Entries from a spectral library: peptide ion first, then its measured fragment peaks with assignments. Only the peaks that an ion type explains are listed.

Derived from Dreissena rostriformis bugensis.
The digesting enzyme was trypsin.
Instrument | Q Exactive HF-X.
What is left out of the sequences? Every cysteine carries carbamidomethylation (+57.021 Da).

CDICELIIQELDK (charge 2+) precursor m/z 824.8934
(101.07, 7%) [Imm-Q]; (129.10, 17%) [y1-H2O]; (130.09, 7%) [y1-NH3]; (133.04, 17%) [a1]; (147.11, 13%) [y1]; (201.12, 10%) [int(DI-CO)];
(227.17, 5%) [int(LI)]; (229.12, 7%) [int(DI)]; (242.15, 9%) [int(IQ)]; (246.13, 6%) [int(IC-CO)]; (248.07, 8%) [a2]; (258.11, 18%) [int(QE)];
(262.14, 13%) [y2]; (274.12, 6%) [int(IC)]; (276.07, 100%) [b2]; (290.08, 14%) [int(CE)]; (356.22, 5%) [int(ELI)]; (361.15, 20%) [a3];
(371.14, 4%) [b3-H2O]; (371.19, 13%) [int(IQE)]; (375.22, 17%) [y3]; (389.15, 43%) [b3]; (403.16, 32%) [int(ICE)]; (484.27, 9%) [int(IIQE)];
(486.25, 6%) [y4-H2O]; (504.27, 18%) [y4]; (516.25, 17%) [int(ICEL)]; (549.18, 5%) [b4]; (614.32, 7%) [y5-H2O]; (615.30, 13%) [y5-NH3];
(632.32, 20%) [y5]; (678.22, 13%) [b5]; (745.41, 45%) [y6]; (791.30, 7%) [b6]; (858.49, 27%) [y7]; (971.57, 22%) [y8];
(1082.61, 5%) [y9-H2O]; (1100.62, 20%) [y9]; (1260.65, 31%) [y10]; (1373.73, 5%) [y11]
Certainty: fairly high, 90%

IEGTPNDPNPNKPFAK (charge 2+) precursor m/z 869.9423
(102.06, 14%) [Imm-E]; (129.10, 25%) [y1-H2O]; (130.09, 20%) [y1-NH3]; (147.11, 27%) [y1]; (215.14, 34%) [a2]; (218.15, 29%) [y2];
(243.13, 39%) [b2]; (300.16, 22%) [b3]; (327.13, 82%) [int(PND)]; (340.20, 23%) [int(PNK)]; (383.19, 8%) [b4-H2O]; (401.20, 15%) [b4];
(462.27, 58%) [y4]; (506.78, 11%) [y9++]; (538.23, 18%) [int(PNDPN)]; (551.29, 13%) [int(PNPNK)]; (621.32, 8%) [y11++]; (661.33, 10%) [y12-NH3++];
(669.84, 61%) [y12++]; (709.31, 10%) [b7-H2O]; (720.36, 8%) [y13++]; (727.32, 10%) [b7]; (748.87, 15%) [y14++]; (801.47, 35%) [y7];
(813.40, 10%) [y15++]; (1012.56, 99%) [y9]; (1149.51, 100%) [b11]; (1338.68, 42%) [y12]
Certainty: high, 99%

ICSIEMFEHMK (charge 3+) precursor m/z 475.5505
(102.06, 11%) [Imm-E]; (104.05, 18%) [Imm-M]; (110.07, 22%) [Imm-H]; (120.08, 100%) [Imm-F]; (129.10, 67%) [y1-H2O]; (130.09, 42%) [y1-NH3];
(133.04, 22%) [Imm-C(cam)]; (147.11, 69%) [y1]; (274.12, 11%) [b2]; (278.15, 10%) [y2]; (343.14, 25%) [b3-H2O]; (361.15, 12%) [b3];
(414.18, 17%) [int(FEH)]; (415.22, 29%) [y3]; (526.24, 9%) [y4-H2O]; (544.25, 10%) [y4]; (691.32, 18%) [y5]; (822.37, 24%) [y6];
(933.40, 10%) [y7-H2O]; (951.41, 24%) [y7]
Certainty: high, 99%

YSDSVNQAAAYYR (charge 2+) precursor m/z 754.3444
(136.08, 78%) [Imm-Y]; (158.09, 4%) [y1-NH3]; (159.11, 6%) [int(SV-CO)]; (175.07, 4%) [int(SD-CO)]; (175.12, 25%) [y1]; (187.11, 6%) [int(SV)];
(203.07, 10%) [int(SD)]; (223.11, 23%) [a2]; (233.09, 7%) [b2-H2O]; (243.11, 7%) [int(NQ)]; (251.10, 17%) [b2]; (272.09, 11%) [int(SDS-H2O)];
(290.10, 7%) [int(SDS)]; (314.15, 7%) [int(NQA)]; (321.16, 6%) [y2-NH3]; (338.18, 14%) [y2]; (348.12, 10%) [b3-H2O]; (366.13, 13%) [b3];
(435.15, 18%) [b4-H2O]; (453.16, 8%) [b4]; (501.24, 16%) [y3]; (534.22, 5%) [b5-H2O]; (572.28, 25%) [y4]; (643.32, 40%) [y5];
(714.36, 54%) [y6]; (825.39, 9%) [y7-NH3]; (842.41, 30%) [y7]; (939.43, 12%) [y8-NH3]; (956.46, 100%) [y8]; (1055.52, 20%) [y9];
(1142.56, 28%) [y10]; (1257.59, 13%) [y11]; (1344.63, 6%) [y12]; (1345.62, 6%) [y12 iso1]
Certainty: high, 99%

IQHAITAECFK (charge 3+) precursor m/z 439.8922
(101.07, 13%) [Imm-Q]; (102.06, 26%) [Imm-E]; (110.07, 76%) [Imm-H]; (120.08, 69%) [Imm-F]; (129.10, 100%) [y1-H2O]; (130.09, 34%) [y1-NH3];
(133.04, 24%) [Imm-C(cam)]; (147.11, 63%) [y1]; (242.15, 14%) [b2]; (294.18, 61%) [y2]; (302.14, 10%) [int(TAE)]; (322.19, 10%) [int(HAI)];
(337.16, 19%) [int(QHA)]; (361.12, 18%) [int(AEC)]; (361.20, 12%) [b3-H2O]; (379.21, 78%) [b3]; (422.25, 25%) [a4]; (433.22, 13%) [b4-NH3];
(450.25, 72%) [b4]; (454.21, 73%) [y3]; (462.17, 9%) [int(TAEC)]; (563.33, 11%) [b5]; (565.24, 34%) [y4-H2O]; (583.25, 50%) [y4];
(593.79, 8%) [y10-H2O++]; (654.29, 68%) [y5]; (755.34, 63%) [y6]; (868.43, 15%) [y7]; (939.46, 21%) [y8]
Certainty: high, 99%